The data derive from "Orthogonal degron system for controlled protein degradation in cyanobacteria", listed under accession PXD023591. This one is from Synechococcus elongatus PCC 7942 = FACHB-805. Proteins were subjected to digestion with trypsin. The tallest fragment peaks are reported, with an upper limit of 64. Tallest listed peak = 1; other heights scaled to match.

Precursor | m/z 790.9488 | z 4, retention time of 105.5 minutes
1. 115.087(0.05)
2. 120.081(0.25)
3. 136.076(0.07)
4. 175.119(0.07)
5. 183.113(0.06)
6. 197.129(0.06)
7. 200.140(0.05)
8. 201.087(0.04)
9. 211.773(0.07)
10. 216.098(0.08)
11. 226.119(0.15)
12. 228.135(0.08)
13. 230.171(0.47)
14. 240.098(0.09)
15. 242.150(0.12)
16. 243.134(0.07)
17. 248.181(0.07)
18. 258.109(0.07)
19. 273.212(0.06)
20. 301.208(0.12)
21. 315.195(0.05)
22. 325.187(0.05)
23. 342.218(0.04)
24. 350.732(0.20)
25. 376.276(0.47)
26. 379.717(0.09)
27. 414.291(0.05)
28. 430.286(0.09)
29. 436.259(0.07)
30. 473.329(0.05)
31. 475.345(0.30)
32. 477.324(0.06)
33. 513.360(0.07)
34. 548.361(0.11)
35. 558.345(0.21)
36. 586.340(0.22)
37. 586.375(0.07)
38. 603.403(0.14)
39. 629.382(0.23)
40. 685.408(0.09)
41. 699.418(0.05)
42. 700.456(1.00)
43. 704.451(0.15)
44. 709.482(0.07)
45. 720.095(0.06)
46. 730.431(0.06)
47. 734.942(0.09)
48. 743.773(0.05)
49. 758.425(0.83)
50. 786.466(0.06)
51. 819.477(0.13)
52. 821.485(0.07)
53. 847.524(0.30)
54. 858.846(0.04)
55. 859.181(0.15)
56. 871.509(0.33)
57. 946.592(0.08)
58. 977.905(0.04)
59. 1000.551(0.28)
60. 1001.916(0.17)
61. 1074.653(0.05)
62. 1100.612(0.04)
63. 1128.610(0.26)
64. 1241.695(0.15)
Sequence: [+229.1629]-SIQAEIEQINTDTTSLIQVFPQVK[+229.1629]
Confidence in the match: secure
Modifications: a TMT 6/10/11-plex tag on the N-terminus and a TMT 6/10/11-plex tag on K24; Mass error: +7.2 ppm; Share of listed intensity explained: 72%; Measured neutral mass: 3159.766 Da; Order not fixed by the main ion series: S1-I2, N10-I17
What each peak is:
1. 115.087(0.05) "?"
2. 120.081(0.25) "imm(F)"
3. 136.076(0.07) "?"
4. 175.119(0.07) "?"
5. 183.113(0.06) "?"
6. 197.129(0.06) "?"
7. 200.140(0.05) "int IN-28"
8. 201.087(0.04) "int AE"
9. 211.773(0.07) "?"
10. 216.098(0.08) "int NT"
11. 226.119(0.15) "int PQ"
12. 228.135(0.08) "int IN"
13. 230.171(0.47) "cleaved tag"
14. 240.098(0.09) "int EQ-18"
15. 242.150(0.12) "int IQ"
16. 243.134(0.07) "int EI"
17. 248.181(0.07) "?"
18. 258.109(0.07) "int EQ"
19. 273.212(0.06) "?"
20. 301.208(0.12) "?"
21. 315.195(0.05) "?"
22. 325.187(0.05) "int PQV"
23. 342.218(0.04) "y4-17(2+)"
24. 350.732(0.20) "y4(2+)"
25. 376.276(0.47) "y1"
26. 379.717(0.09) "?"
27. 414.291(0.05) "?"
28. 430.286(0.09) "b2"
29. 436.259(0.07) "?"
30. 473.329(0.05) "?"
31. 475.345(0.30) "y2"
32. 477.324(0.06) "?"
33. 513.360(0.07) "?"
34. 548.361(0.11) "?"
35. 558.345(0.21) "b3"
36. 586.340(0.22) "?"
37. 586.375(0.07) "y3-17"
38. 603.403(0.14) "y3"
39. 629.382(0.23) "b4"
40. 685.408(0.09) "?"
41. 699.418(0.05) "?"
42. 700.456(1.00) "y4"
43. 704.451(0.15) "?"
44. 709.482(0.07) "?"
45. 720.095(0.06) "?"
46. 730.431(0.06) "a5"
47. 734.942(0.09) "?"
48. 743.773(0.05) "?"
49. 758.425(0.83) "b5"
50. 786.466(0.06) "y12-18(2+)"
51. 819.477(0.13) "?"
52. 821.485(0.07) "?"
53. 847.524(0.30) "y5"
54. 858.846(0.04) "?"
55. 859.181(0.15) "?"
56. 871.509(0.33) "b6"
57. 946.592(0.08) "y6"
58. 977.905(0.04) "?"
59. 1000.551(0.28) "b7"
60. 1001.916(0.17) "?"
61. 1074.653(0.05) "y7"
62. 1100.612(0.04) "a8"
63. 1128.610(0.26) "b8"
64. 1241.695(0.15) "b9"